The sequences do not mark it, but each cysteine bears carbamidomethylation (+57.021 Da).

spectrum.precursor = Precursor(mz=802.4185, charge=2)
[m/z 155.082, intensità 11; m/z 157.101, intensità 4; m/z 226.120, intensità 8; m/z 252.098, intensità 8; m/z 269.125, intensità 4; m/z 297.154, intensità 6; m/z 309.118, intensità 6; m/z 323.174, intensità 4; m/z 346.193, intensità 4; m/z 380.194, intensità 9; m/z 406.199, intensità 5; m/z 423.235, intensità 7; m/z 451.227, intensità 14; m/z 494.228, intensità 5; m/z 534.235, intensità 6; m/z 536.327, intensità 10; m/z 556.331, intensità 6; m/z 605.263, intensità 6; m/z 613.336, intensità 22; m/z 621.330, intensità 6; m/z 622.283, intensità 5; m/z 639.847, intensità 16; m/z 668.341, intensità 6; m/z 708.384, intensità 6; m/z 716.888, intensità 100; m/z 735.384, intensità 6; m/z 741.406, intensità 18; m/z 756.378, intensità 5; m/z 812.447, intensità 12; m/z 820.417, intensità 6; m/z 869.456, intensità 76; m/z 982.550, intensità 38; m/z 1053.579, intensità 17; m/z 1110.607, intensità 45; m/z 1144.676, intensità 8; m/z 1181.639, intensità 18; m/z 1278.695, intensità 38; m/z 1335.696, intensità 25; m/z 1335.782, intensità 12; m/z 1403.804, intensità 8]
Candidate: GNPGPAGALGAQGPIGNR
Match probability: 99%
Formula: C67H110N24O22; Calculated mass: 1602.8227 Da; Precursor mass error: -0.1 ppm; Intensity explained: 83%; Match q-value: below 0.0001; Observed mass: 1602.822 Da; Stretches of unproven order: G1-N2, G13-R18
What each peak is:
[m/z 155.082, intensità 11 [int(PG)]; m/z 157.101, intensità 4 [?]; m/z 226.120, intensità 8 [int(GPA)]; m/z 252.098, intensità 8 [b3-17]; m/z 269.125, intensità 4 [b3]; m/z 297.154, intensità 6 [int(PAGA)]; m/z 309.118, intensità 6 [b4-17]; m/z 323.174, intensità 4 [int(PGPA)]; m/z 346.193, intensità 4 [?]; m/z 380.194, intensità 9 [int(PGPAG)]; m/z 406.199, intensità 5 [?]; m/z 423.235, intensità 7 [?]; m/z 451.227, intensità 14 [?]; m/z 494.228, intensità 5 [b6]; m/z 534.235, intensità 6 [b7-17]; m/z 536.327, intensità 10 [?]; m/z 556.331, intensità 6 [?]; m/z 605.263, intensità 6 [b8-17]; m/z 613.336, intensità 22 [y6]; m/z 621.330, intensità 6 [?]; m/z 622.283, intensità 5 [b8]; m/z 639.847, intensità 16 [y14^2+]; m/z 668.341, intensità 6 [?]; m/z 708.384, intensità 6 [y16-17^2+]; m/z 716.888, intensità 100 [y16^2+]; m/z 735.384, intensità 6 [b9]; m/z 741.406, intensità 18 [y7]; m/z 756.378, intensità 5 [?]; m/z 812.447, intensità 12 [y8]; m/z 820.417, intensità 6 [?]; m/z 869.456, intensità 76 [y9]; m/z 982.550, intensità 38 [y10]; m/z 1053.579, intensità 17 [y11]; m/z 1110.607, intensità 45 [y12]; m/z 1144.676, intensità 8 [?]; m/z 1181.639, intensità 18 [y13]; m/z 1278.695, intensità 38 [y14]; m/z 1335.696, intensità 25 [y15]; m/z 1335.782, intensità 12 [?]; m/z 1403.804, intensità 8 [?]]

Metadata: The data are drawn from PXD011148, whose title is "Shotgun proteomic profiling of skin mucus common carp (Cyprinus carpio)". The sample was taken from Cyprinus carpio. Experimental condition: material: skin mucus; treatment: non-exposed control; group: non-exposed control. The digesting enzyme was trypsin. Tandem mass spectra were obtained on TripleTOF 5600.